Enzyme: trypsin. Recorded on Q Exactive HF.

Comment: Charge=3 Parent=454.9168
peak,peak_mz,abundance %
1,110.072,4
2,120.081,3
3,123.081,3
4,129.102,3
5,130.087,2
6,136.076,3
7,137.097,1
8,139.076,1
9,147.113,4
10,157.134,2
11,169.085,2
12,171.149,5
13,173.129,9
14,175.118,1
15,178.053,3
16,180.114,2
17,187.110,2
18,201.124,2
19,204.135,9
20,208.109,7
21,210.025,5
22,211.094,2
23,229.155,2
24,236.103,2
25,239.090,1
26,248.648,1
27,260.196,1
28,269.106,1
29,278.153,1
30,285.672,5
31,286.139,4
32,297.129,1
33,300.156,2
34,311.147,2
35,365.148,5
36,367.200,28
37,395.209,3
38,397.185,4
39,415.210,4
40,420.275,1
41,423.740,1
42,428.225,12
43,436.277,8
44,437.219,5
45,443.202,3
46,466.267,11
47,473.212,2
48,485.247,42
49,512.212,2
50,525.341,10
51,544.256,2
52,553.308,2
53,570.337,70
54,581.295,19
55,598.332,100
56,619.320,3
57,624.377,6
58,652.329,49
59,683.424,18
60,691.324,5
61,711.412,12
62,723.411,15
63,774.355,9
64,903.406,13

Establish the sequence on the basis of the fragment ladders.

The neutral mass calculated from the precursor m/z 454.9168 and charge 3+ is 1361.729 Da.

From a start of water plus a proton (19.018), the y ions read from the C-terminal end:
y1 147.113: +128.095 = K
y2 204.135: +57.022 = G
y3 367.200: +163.065 = Y
y4 466.267: +99.067 = V
y5 581.295: +115.028 = D
y6 652.329: +71.034 = A
Remaining mass between the last y ion and MH+: 710.41 = a gap, not read here

For the b series, read from the N-terminus and start from a proton (1.007):
b? 428.225: +427.218 = a gap, not read here
b? 485.247: +57.022 = G
b? 598.332: +113.085 = L/I
b? 711.412: +113.080 = L/I

These steps get as far as [427.218 Da]GLLADVYGK, leaving the gaps open. Leu and Ile weigh the same, so both are written L.

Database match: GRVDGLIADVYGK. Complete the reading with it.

427.218 = GRVD (calculated 427.218)
Its calculated mass is 1361.730 Da, and the precursor gives 1361.729.

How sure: 99%
What each peak is: y1+ = 147.113, y2+ = 204.135, y3+ = 367.200, y4+ = 466.267, y5+ = 581.295, y6+ = 652.329, b4+ = 428.225, b5+ = 485.247, b6+ = 598.332, b7+ = 711.412, y1-H2O+ = 129.102, y1-NH3+ = 130.087, y2-NH3+ = 187.110, a6+ = 570.337, a7+ = 683.424, DGL internal = 286.139, IAD internal = 300.156, immonium Y = 136.076